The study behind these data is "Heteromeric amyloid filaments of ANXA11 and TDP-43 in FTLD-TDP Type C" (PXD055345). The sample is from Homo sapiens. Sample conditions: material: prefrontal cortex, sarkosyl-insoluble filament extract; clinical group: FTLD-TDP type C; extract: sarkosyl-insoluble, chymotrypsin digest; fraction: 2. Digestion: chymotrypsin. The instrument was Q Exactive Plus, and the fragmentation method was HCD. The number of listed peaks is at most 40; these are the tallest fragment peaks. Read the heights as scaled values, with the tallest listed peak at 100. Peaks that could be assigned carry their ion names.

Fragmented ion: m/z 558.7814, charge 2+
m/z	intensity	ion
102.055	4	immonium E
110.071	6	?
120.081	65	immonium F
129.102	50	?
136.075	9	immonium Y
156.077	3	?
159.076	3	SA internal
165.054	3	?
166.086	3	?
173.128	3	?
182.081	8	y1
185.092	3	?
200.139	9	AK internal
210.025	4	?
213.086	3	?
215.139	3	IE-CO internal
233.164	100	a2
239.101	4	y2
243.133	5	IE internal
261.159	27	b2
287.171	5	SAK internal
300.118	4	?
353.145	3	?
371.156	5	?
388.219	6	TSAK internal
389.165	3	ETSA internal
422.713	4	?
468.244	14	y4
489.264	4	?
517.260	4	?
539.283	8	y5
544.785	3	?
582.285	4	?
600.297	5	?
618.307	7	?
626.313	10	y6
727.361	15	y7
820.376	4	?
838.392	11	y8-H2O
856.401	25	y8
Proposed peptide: FIETSAKTGY
Chance of being right: 99%
Could also be: none found
Modifications: none
Precursor error: -1.5 ppm
Intensity explained: 73%
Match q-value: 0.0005
Specificity: one end was not made by the enzyme
Order not shown by the fragments: F1-I2, K7-T8